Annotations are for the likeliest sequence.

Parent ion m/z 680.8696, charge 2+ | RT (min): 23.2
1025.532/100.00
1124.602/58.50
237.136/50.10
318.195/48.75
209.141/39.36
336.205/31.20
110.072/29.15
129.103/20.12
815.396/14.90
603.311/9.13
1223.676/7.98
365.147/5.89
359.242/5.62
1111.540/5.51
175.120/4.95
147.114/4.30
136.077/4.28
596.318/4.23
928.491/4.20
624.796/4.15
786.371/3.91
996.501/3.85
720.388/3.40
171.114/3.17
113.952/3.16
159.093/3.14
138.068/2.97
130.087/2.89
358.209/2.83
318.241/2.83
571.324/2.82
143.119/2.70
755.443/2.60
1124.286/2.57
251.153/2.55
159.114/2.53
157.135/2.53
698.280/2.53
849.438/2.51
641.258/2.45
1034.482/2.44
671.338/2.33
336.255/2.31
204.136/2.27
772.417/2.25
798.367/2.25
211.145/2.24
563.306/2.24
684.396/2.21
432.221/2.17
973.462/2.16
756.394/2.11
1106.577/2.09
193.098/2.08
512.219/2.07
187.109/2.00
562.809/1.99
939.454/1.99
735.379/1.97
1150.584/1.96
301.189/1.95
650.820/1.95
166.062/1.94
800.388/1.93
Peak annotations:
| m/z | ion |
|---|---|
| 175.120 | y(1) +R |
| 359.242 | y(3) +AL |
| 603.311 | y(5) +ED |
| 815.396 | y(7) +PD |
| 928.491 | y(8) +I |
| 1025.532 | y(9) +P |
| 1124.602 | y(10) +V |
| 562.809 | y(10)^2+ |
| 1223.676 | y(11) +V |
| 237.136 | b(2) +HV |
| 336.205 | b(3) +V |
| 798.367 | y(7)-NH3 |
| 1106.577 | y(10)-H2O |
| 318.195 | b(3)-H2O |
| 209.141 | a(2) |
| 211.145 | internal-PI |
| 110.072 | H immonium |
| 563.306 | y(10)^2+ isotope |
Candidate sequences:
  HVVPIPDEDALR | 0.99
Molecular formula: C60H97N17O19 | Calculated monoisotopic mass: 1359.7147 Da | Mass error: +7.3 ppm | Intensity explained: 74% | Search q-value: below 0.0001 | Source protein: Class I SAM-dependent methyltransferase (C3Y92_20355, A0A4P6HRX7) | Residues: 37-48 | Precursor neutral mass: 1359.725 Da

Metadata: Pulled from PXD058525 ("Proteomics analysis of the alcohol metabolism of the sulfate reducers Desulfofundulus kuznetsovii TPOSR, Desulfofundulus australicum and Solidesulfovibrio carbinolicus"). Recorded for this sample: material: cells; genotype: wild type; treatment: electron donor: methanol; dose: 20 mM; medium: sulfate basal medium with cobalt and vitamin B12; time: mid-exponential phase. Protease used: trypsin. Spectra were recorded on Orbitrap Exploris 480 using HCD fragmentation.